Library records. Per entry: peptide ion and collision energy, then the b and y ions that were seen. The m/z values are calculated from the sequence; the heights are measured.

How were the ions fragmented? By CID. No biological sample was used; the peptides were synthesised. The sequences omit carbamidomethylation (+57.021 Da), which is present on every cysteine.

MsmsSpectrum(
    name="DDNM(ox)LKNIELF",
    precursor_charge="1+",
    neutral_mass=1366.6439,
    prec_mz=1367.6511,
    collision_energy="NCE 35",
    masses=[408.2129, 492.1395, 521.2970, 605.2236, 635.3399, 733.3185, 763.4349, 847.3615, 876.5189, 960.4455, 1023.5543, 1089.4882, 1137.5973, 1202.5721, 1252.6241],
    heights=[1, 13, 1, 20, 1, 12, 21, 23, 11, 76, 6, 46, 54, 100, 34],
    ion=["y3", "b4", "y4", "b5", "y5", "b6", "y6", "b7", "y7", "b8", "y8", "b9", "y9", "b10", "y10"]
)

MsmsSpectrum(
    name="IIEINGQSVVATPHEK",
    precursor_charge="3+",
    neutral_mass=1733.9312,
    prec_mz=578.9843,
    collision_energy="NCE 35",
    masses=[207.1108, 227.1754, 255.6372, 276.1554, 306.1610, 341.6796, 356.2180, 391.2138, 413.2143, 440.7480, 469.3021, 484.2640, 510.2671, 548.2933, 576.8040, 583.3450, 611.3148, 633.8255, 640.3665, 682.3519, 690.3675, 730.3988, 754.8888, 768.4250, 781.4203, 794.9201, 811.4308, 855.4570, 880.4887, 954.5255, 967.5208, 1053.5939, 1095.5793, 1124.6310, 1152.6007, 1225.6787, 1266.6437],
    heights=[1, 6, 1, 1, 1, 1, 2, 1, 1, 1, 1, 1, 3, 1, 1, 1, 2, 7, 1, 3, 12, 1, 100, 1, 3, 1, 7, 1, 1, 1, 1, 1, 1, 1, 1, 1, 1],
    ion=["y3^2", "b2", "y4^2", "y2", "y5^2", "y6^2", "b3", "y7^2", "y3", "y8^2", "b4", "y9^2", "y4", "y10^2", "y11^2", "b5", "y5", "y12^2", "b6", "y6", "y13^2", "b14^2", "y14^2", "b7", "y7", "b15^2", "y15^2", "b8", "y8", "b9", "y9", "b10", "y10", "b11", "y11", "b12", "y12"]
)

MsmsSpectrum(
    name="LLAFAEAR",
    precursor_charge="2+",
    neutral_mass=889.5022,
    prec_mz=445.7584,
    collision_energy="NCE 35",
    masses=[175.1190, 223.6215, 227.1754, 246.1561, 298.2125, 332.6743, 375.1987, 389.2163, 445.2809, 446.2358, 516.3181, 593.3042, 645.3607, 664.3413, 716.3978, 777.4254],
    heights=[1, 1, 39, 17, 16, 5, 7, 2, 1, 1, 4, 28, 2, 100, 1, 3],
    ion=["y1", "y4^2", "b2", "y2", "b3", "y6^2", "y3", "y7^2", "b4", "y4", "b5", "y5", "b6", "y6", "b7", "y7"]
)

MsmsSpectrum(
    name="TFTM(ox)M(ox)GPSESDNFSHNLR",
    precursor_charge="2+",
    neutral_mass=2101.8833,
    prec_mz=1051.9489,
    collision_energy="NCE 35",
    masses=[350.1711, 402.2459, 497.2065, 539.3049, 545.2573, 626.3369, 644.2418, 653.2946, 701.2633, 730.3317, 773.4053, 798.3161, 803.8494, 851.3296, 877.3671, 885.3481, 887.4482, 908.3511, 927.8909, 1002.4752, 1014.3907, 1089.5072, 1101.4227, 1216.4497, 1218.5498, 1305.5818, 1330.4926, 1402.6345, 1459.6560, 1477.5610, 1564.5930, 1606.6914, 1701.6520, 1753.7268, 1815.6948, 1854.7745, 1928.7789],
    heights=[2, 22, 3, 26, 2, 50, 8, 2, 8, 15, 28, 3, 11, 4, 19, 6, 100, 2, 49, 41, 9, 71, 3, 20, 23, 10, 3, 55, 72, 7, 2, 17, 9, 3, 9, 1, 9],
    ion=["b3", "y3", "b4", "y4", "y9^2", "y5", "b5", "y11^2", "b6", "y13^2", "y6", "b7", "y14^2", "b15^2", "y15^2", "b8", "y7", "b16^2", "y16^2", "y8", "b9", "y9", "b10", "b11", "y10", "y11", "b12", "y12", "y13", "b13", "b14", "y14", "b15", "y15", "b16", "y16", "b17"]
)

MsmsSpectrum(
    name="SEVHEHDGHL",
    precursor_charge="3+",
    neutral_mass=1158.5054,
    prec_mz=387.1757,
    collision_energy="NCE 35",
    masses=[132.1019, 135.0840, 217.0819, 221.1082, 227.1082, 269.1608, 289.6377, 316.1503, 326.1823, 354.1590, 360.1590, 417.6725, 422.6884, 441.2092, 446.1832, 453.2092, 472.2227, 514.7126, 536.7440, 578.2681, 582.2518, 707.3107, 719.3107, 834.3376, 844.3696, 891.3591],
    heights=[2, 1, 16, 1, 1, 1, 1, 1, 2, 4, 4, 2, 14, 4, 1, 1, 100, 9, 4, 1, 1, 2, 1, 1, 1, 1],
    ion=["y1", "y2^2", "b2", "y4^2", "b4^2", "y2", "y5^2", "b3", "y3", "y6^2", "b6^2", "b7^2", "y7^2", "y4", "b8^2", "b4", "y8^2", "b9^2", "y9^2", "y5", "b5", "y6", "b6", "b7", "y7", "b8"]
)